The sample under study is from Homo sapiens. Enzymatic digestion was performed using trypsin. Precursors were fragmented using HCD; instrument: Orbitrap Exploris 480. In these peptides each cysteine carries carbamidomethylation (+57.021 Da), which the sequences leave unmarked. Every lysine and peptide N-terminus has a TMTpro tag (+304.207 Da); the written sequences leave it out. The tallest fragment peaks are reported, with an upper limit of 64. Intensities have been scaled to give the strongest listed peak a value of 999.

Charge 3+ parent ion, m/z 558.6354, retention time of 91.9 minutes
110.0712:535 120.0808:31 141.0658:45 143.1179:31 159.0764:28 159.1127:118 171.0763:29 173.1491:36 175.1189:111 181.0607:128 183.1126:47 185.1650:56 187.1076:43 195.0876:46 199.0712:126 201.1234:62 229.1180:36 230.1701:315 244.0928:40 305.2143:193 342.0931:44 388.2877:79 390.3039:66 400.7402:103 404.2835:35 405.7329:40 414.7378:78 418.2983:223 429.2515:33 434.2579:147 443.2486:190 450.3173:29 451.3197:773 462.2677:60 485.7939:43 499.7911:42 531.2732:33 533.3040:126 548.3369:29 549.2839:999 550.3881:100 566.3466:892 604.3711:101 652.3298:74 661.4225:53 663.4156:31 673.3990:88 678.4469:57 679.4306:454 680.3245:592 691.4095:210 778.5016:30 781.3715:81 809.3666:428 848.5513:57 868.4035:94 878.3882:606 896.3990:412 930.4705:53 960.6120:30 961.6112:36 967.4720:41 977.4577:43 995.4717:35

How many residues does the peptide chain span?
Its length is 9 residues.

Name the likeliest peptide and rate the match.
EDMESVLDK
Assignment confidence: high, 99%
Close rivals: nothing close

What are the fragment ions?
  159.1127 internal SV-CO
  187.1076 internal SV
  201.1234 internal LD-CO
  229.1180 internal LD
  305.2143 intact tag
  434.2579 b1+
  451.3197 y1+
  531.2732 b2-H2O+
  548.3369 y2-H2O+
  549.2839 b2+
  566.3466 y2+
  652.3298 a3+
  661.4225 y3-H2O+
  679.4306 y3+
  680.3245 b3+
  778.5016 y4+
  781.3715 a4+
  809.3666 b4+
  868.4035 a5+
  878.3882 b5-H2O+
  896.3990 b5+
  967.4720 a6+
  977.4577 b6-H2O+
  995.4717 b6+

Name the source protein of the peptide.
Signal recognition particle receptor subunit alpha (SRPRA, P08240), residues 336 to 344.

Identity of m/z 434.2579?
Ion: b1+. m/z: 434.2579. Corresponds to the first residue (E), charge 1+.

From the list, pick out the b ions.
b1, b2, b3, b4, b5 and b6.